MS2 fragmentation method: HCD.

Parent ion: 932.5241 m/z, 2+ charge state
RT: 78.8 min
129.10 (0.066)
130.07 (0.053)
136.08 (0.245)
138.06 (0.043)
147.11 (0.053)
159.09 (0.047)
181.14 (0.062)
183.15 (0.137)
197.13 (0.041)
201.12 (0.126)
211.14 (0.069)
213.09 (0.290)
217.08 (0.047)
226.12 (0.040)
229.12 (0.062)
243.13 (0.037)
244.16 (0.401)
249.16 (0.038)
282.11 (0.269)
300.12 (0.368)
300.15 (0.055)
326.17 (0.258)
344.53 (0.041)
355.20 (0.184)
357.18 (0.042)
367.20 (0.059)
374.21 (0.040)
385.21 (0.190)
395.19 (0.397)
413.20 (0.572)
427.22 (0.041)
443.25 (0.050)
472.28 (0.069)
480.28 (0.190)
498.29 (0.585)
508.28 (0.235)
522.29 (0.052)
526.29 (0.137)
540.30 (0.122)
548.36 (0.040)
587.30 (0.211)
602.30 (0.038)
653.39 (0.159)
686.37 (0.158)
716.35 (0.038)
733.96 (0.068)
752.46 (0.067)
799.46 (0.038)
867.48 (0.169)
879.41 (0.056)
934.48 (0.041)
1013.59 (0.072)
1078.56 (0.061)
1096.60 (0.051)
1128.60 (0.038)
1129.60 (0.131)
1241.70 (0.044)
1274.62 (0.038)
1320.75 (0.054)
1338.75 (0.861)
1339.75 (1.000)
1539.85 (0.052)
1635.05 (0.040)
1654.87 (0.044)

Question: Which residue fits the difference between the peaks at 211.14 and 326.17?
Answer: Between the peaks lies a gap of 115.03, matching aspartate (D), for which the residue mass is 115.03.

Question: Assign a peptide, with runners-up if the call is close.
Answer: LPDSLPLDTLLVDVEPK, 0.99

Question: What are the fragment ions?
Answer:
147.11	y1 +K
244.16	y2 +P
472.28	y4 +VE
587.30	y5 +D
686.37	y6 +V
799.46	y7 +L
1013.59	y9 +TL
1241.70	y11 +LD
1338.75	y12 +P
211.14	b2 +LP
326.17	b3 +D
413.20	b4 +S
526.29	b5 +L
129.10	y1-H2O
355.20	y3-H2O
498.29	y9-H2O(2+)
1320.75	y12-H2O
395.19	b4-H2O
508.28	b5-H2O
934.48	b9-H2O
183.15	a2
385.21	a4
201.12	internal SL
213.09	internal PD
217.08	internal DT
229.12	internal LD
282.11	internal PDS-H2O
300.12	internal PDS
427.22	internal PLDT
443.25	internal LDTL
540.30	internal PLDTL
653.39	internal PLDTLL
1339.75	y12 13C

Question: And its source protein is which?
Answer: Small nuclear ribonucleoprotein Sm D1 (SNRPD1, P62314), residues 70 to 86.

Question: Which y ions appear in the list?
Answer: y1, y2, y4, y5, y6, y7, y9, y11 and y12.